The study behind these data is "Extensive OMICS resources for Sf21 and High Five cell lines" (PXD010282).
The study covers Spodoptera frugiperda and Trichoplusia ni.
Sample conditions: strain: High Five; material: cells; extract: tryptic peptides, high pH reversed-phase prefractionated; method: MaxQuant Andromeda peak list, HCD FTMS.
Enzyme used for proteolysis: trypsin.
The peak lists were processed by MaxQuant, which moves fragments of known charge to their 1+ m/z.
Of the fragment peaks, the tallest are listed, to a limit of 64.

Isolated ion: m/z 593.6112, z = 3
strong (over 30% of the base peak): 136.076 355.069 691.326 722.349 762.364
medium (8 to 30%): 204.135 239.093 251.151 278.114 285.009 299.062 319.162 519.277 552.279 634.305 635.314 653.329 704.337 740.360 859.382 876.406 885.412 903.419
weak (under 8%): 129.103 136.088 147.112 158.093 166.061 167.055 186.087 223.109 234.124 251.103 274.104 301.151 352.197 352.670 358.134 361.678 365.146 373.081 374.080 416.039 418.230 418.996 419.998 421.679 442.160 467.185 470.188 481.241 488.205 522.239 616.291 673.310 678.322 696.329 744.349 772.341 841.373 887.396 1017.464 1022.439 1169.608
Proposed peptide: IHTEATSYNAGDTVDGK
Chance of being right: 99%
Close rivals: none
PTMs: none
Error: -0.1 ppm
Bonds covered: 15 of 16
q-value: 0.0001
Observed mass: 1777.812 Da
Stretches of unproven order: I1-H2
Peak labels: 147.112 is y1, 204.135 is y2, 319.162 is y3, 418.230 is y4, 519.277 is y5, 634.305 is y6, 691.326 is y7, 762.364 is y8, 876.406 is y9, 251.151 is b2, 352.197 is b3, 481.241 is b4, 552.279 is b5, 653.329 is b6, 740.360 is b7, 903.419 is b8, 1017.464 is b9, 129.103 is y1-H2O, 301.151 is y3-H2O, 616.291 is y6-H2O, 673.310 is y7-H2O, 744.349 is y8-H2O, 859.382 is y9-NH3, 1022.439 is y10-NH3, 635.314 is b6-H2O, 722.349 is b7-H2O, 361.678 is b7-H2O^2, 885.412 is b8-H2O, 158.093 is internal NA-CO, 186.087 is internal NA, 223.109 is internal SY-CO, 251.103 is internal SY, 274.104 is internal GDT, 278.114 is internal YN, 358.134 is internal NAGD, 365.146 is internal SYN, 136.076 is immonium Y